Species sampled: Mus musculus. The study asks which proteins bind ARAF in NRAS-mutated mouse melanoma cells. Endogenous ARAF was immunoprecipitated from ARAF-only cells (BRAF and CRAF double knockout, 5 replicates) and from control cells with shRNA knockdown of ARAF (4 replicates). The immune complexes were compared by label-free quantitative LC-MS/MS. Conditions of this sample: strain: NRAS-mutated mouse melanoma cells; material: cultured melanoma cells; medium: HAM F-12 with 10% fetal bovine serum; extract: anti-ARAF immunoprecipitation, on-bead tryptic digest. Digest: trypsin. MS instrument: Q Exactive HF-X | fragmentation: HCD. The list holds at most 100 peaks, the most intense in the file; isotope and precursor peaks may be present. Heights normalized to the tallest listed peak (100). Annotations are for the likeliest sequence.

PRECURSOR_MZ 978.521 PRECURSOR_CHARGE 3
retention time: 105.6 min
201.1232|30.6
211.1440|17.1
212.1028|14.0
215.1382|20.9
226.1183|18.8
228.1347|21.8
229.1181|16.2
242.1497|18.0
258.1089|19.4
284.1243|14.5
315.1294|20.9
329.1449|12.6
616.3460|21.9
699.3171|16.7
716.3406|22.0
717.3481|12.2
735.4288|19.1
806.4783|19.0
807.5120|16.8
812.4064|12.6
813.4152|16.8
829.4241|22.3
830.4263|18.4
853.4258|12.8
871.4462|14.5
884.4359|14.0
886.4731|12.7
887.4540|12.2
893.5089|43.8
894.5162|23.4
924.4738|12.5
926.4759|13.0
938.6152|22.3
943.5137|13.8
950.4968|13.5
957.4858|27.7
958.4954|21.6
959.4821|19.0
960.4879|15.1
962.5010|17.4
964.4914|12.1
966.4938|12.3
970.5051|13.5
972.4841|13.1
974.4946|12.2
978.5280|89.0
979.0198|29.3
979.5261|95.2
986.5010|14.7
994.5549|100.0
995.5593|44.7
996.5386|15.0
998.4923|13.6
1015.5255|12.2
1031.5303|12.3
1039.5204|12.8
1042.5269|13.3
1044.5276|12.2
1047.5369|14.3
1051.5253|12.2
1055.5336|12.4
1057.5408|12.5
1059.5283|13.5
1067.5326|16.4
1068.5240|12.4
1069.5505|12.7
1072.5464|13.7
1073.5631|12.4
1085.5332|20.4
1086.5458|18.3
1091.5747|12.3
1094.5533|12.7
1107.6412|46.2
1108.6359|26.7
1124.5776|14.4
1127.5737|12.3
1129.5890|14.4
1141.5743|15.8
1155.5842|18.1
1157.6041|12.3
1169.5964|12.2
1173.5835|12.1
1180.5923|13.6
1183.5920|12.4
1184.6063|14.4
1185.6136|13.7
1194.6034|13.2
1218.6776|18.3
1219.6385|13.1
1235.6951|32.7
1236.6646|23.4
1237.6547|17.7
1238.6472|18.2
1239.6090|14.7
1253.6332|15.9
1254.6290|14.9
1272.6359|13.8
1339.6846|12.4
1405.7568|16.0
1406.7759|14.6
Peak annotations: 735.4288 (y(6)), 806.4783 (y(7) +A), 893.5089 (y(8) +S), 994.5549 (y(9) +T), 1107.6412 (y(10) +I), 1235.6951 (y(11) +Q), 215.1382 (b(2) +IT), 716.3406 (b(6)), 829.4241 (b(7) +L), 957.4858 (b(8) +Q), 1085.5332 (b(9) +Q), 1218.6776 (y(11)-NH3), 699.3171 (b(6)-NH3), 812.4064 (b(7)-NH3), 1067.5326 (b(9)-H2O), 1253.6332 (b(11)-H2O), 1057.5408 (a(9)), 315.1294 (internal-QEG), 717.3481 (b(6) isotope), 830.4263 (b(7) isotope), 894.5162 (y(8) isotope), 958.4954 (b(8) isotope), 995.5593 (y(9) isotope), 1086.5458 (b(9) isotope), 1108.6359 (y(10) isotope), 1254.6290 (b(11)-H2O isotope)
Proposed peptide: ITMQNQLQQSVQEGLQITSASFQLIK (confidence 90%)
Bond coverage: 11 of 25 | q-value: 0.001 | Protein match: Myotubularin-related protein 13 (Sbf2, E9PXF8) | Organism: Mus musculus | Stretches of unproven order: I1-T2, M3-Q6, S10-L15, S21-K26